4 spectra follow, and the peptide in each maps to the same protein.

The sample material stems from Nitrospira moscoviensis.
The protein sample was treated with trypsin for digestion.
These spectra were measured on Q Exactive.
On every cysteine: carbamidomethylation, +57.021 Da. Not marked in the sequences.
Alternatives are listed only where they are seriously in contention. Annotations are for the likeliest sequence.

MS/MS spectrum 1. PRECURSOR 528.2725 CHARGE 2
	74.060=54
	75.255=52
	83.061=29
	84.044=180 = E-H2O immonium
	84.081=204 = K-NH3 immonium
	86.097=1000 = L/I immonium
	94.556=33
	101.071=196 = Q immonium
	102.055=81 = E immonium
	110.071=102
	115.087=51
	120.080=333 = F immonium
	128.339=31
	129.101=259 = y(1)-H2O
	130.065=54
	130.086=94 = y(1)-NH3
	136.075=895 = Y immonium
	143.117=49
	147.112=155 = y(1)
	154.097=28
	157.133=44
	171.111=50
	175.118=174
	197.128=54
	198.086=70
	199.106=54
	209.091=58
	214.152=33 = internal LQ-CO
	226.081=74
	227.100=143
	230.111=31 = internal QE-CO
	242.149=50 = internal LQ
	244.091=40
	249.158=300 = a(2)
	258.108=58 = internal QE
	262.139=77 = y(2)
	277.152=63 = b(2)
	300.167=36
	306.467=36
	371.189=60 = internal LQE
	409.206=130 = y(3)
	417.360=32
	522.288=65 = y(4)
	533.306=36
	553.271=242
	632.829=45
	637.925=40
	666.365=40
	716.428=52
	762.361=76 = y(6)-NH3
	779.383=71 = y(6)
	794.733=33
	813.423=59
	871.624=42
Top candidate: YLQELFDK (0.99)

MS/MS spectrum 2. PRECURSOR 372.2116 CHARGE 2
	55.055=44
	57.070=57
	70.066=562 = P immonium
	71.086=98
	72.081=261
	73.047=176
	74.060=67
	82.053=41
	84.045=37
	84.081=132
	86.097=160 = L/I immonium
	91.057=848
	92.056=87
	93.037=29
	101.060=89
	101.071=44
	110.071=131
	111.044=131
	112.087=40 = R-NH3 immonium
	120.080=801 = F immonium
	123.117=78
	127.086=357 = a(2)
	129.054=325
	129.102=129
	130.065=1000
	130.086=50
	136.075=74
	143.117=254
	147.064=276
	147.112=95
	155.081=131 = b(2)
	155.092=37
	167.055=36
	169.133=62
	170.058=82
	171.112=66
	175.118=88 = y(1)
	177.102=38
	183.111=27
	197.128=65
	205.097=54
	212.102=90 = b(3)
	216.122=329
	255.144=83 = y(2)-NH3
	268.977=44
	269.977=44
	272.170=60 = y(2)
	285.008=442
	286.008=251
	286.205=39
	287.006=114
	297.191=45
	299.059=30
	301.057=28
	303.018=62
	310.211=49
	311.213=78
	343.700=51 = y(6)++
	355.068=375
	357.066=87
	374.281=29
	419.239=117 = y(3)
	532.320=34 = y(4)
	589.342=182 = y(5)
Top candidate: GPGLFPR (0.99)

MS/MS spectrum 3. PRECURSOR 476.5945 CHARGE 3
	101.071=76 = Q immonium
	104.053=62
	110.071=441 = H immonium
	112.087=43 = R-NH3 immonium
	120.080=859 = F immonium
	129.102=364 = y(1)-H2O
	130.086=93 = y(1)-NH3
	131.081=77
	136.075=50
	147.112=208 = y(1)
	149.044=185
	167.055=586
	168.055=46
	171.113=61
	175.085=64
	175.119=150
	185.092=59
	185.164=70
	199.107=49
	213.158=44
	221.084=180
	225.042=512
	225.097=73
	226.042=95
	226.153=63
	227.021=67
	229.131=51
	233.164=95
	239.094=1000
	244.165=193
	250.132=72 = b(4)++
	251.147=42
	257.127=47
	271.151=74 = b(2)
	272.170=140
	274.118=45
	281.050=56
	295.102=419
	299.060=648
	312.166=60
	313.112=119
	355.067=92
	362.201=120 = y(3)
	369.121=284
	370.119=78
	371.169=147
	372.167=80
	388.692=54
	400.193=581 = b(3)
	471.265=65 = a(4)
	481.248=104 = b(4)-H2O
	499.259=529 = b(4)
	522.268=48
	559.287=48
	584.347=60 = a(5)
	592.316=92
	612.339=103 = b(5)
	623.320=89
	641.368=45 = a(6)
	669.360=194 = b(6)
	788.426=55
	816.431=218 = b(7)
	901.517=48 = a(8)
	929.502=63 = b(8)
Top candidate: RNEVLGFLHSQK (0.99)

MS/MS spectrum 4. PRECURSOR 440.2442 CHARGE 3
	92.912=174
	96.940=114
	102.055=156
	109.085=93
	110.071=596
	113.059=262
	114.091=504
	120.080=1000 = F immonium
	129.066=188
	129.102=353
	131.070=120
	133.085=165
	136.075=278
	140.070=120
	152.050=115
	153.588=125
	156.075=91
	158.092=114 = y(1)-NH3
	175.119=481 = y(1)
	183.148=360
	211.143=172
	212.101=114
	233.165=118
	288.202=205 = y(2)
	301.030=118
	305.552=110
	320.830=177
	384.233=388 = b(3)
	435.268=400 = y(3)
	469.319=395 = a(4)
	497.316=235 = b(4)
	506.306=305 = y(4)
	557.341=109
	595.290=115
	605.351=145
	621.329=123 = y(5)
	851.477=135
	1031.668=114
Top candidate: RLNISNDAFIR (0.99)

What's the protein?
Methionine--tRNA ligase (metG, A0A0K2GGT8).

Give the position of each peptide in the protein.
RLNISNDAFIR (86-96), YLQELFDK (109-116), RNEVLGFLHSQK (189-200), GPGLFPR (508-514).

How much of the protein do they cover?
The coverage comes to 38 of 662 residues, or 6%.